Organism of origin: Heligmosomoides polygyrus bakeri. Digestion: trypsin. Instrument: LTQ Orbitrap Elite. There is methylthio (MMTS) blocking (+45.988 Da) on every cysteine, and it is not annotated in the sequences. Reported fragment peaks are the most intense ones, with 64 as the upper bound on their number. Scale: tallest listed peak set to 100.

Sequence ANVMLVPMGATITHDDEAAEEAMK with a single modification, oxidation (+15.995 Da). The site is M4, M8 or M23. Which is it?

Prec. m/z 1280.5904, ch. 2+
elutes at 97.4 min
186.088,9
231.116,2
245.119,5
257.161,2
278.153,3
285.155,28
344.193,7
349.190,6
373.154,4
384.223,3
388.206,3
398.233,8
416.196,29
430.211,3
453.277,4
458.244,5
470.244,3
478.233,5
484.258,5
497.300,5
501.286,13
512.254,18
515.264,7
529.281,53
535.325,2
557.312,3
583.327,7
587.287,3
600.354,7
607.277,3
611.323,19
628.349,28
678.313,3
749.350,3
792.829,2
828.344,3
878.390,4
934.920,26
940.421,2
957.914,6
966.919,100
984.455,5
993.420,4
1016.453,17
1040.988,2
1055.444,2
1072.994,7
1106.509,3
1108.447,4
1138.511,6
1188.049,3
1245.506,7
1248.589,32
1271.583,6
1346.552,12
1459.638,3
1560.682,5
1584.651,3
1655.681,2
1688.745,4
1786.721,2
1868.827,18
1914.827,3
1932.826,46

Evidence: b5 at 529.281, y18(2+) at 966.919 and y18 at 1932.826. Fits M8. Does not fit M4. Placement on M8 fits y3 at 349.190, y11 at 1245.506 and y12 at 1346.552; placement on M23 does not. The location is M8: ANVMLVPM(ox)GATITHDDEAAEEAMK.

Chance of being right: 99%
Fragment ions:
b2: 186.088
internal VM: 231.116
a3: 257.161
y2: 278.153
b3: 285.155
y3: 349.190
internal PM(ox)GA: 373.154
b4: 416.196
internal NVML: 458.244
y4: 478.233
a5: 501.286
b5-NH3: 512.254
b5: 529.281
internal PM(ox)GATI: 587.287
a6: 600.354
y5: 607.277
b6-NH3: 611.323
b6: 628.349
y6: 678.313
y7: 749.350
y8: 878.390
y18-CH4SO(2+): 934.920
y18-H2O(2+): 957.914
y18(2+): 966.919
y19-CH4SO(2+): 984.455
y9: 993.420
y19(2+): 1016.453
y20(2+): 1072.994
y21-CH4SO(2+): 1106.509
y10: 1108.447
y21(2+): 1138.511
y22(2+): 1188.049
y11: 1245.506
parent-CH4SO(2+): 1248.589
parent-H2O(2+): 1271.583
y12: 1346.552
y13: 1459.638
y14: 1560.682
y16: 1688.745
y18-CH4SO: 1868.827
y18-H2O: 1914.827
y18: 1932.826